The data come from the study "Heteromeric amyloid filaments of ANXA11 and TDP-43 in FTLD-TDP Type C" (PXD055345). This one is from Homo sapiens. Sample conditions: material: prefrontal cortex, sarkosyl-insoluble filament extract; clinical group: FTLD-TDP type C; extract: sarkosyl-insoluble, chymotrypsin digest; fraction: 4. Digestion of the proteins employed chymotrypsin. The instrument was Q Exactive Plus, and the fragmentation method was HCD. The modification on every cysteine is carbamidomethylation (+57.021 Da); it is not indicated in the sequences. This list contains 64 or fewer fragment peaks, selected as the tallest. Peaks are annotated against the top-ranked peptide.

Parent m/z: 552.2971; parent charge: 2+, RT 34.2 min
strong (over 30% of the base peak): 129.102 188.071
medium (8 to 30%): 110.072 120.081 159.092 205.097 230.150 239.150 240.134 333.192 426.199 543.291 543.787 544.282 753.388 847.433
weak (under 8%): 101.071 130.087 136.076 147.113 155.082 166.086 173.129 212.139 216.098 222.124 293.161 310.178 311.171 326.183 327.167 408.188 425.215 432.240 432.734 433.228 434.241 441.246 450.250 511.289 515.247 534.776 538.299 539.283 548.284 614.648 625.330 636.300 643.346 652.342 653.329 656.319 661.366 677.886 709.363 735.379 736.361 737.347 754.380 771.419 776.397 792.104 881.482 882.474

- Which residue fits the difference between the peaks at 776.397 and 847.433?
  They sit 71.036 apart, and that matches alanine (A) (residue mass 71.037).

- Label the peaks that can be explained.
  - 205.10: y1
- 333.19: y2
- 434.24: y3
- 548.28: y4
- 661.37: y5
- 776.40: y6
- 847.43: y7
- 450.25: b8 2+
- 239.15: b2-H2O
- 240.13: b2-NH3
- 311.17: b3-NH3
- 425.22: b4-H2O
- 426.20: b4-NH3
- 538.30: b5-H2O
- 539.28: b5-NH3
- 652.34: b6-H2O
- 653.33: b6-NH3
- 327.17: b6-NH3 2+
- 753.39: b7-H2O
- 754.38: b7-NH3
- 881.48: b8-H2O
- 882.47: b8-NH3
- 441.25: b8-H2O 2+
- 101.07: a1
- 543.29: precursor-H2O 2+
- 543.79: precursor-NH3 2+
- 212.14: int TK-H2O
- 216.10: int NT
- 230.15: int TK
- 159.09: W immonium

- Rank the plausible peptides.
  QKADINTKW (prob. 99%)

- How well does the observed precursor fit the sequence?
  From the calculated m/z, 552.2958, an error of +2.3 ppm follows.

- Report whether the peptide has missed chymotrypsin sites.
  No, none.

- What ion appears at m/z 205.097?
  m/z: 205.097 | Ion: y1 | Description: the last residue (W), charge 1+

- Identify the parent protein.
  Large ribosomal subunit protein eL14 (RPL14, P50914), residues 78 to 86.